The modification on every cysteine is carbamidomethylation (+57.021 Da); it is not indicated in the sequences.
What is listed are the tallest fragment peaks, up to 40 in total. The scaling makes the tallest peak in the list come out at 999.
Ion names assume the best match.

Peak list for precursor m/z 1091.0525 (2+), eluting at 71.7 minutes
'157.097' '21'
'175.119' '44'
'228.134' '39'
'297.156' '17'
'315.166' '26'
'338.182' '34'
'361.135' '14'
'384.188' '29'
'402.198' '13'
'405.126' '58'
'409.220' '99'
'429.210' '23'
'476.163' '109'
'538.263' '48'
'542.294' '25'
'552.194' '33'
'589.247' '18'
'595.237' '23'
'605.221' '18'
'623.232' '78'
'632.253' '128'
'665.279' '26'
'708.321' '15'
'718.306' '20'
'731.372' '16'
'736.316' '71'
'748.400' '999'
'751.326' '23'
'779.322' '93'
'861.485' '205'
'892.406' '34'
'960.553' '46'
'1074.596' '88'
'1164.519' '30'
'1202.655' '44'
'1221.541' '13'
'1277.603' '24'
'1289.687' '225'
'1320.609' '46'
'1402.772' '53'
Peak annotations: 157.097 b1 | 175.119 y1 | 228.134 b2 | 297.156 b3-H2O | 315.166 b3 | 338.182 y2 | 361.135 internal-ASSD | 384.188 b4-H2O | 402.198 b4 | 405.126 internal-SSDD | 409.220 y3 | 429.210 internal-SQNV | 538.263 y4 | 632.253 b6 | 731.372 y6-NH3 | 748.400 y6 | 751.326 a7 | 779.322 b7 | 861.485 y7 | 892.406 b8 | 960.553 y8 | 1074.596 y9 | 1202.655 y10 | 1221.541 b11 | 1289.687 y11 | 1320.609 b12 | 1402.772 y12
Proposed peptide: (carb)-LASSDDFISQNVIPLEAYR
P(correct): 99%
Mods: carbamylation on the N-terminus; Monoisotopic mass: 2180.0750 Da; Explained intensity: 84%; Protein match: Zinc finger protein 644 (ZNF644, Q9H582); Residues: 1111-1129; Residues whose order the peaks leave open: P14-L15

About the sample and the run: The origin of the sample is Homo sapiens. Conditions of this sample: strain: U2OS; material: cells; method: Q Exactive HF; fraction: F2. The digest was prepared with trypsin. MS2 fragmentation method: HCD.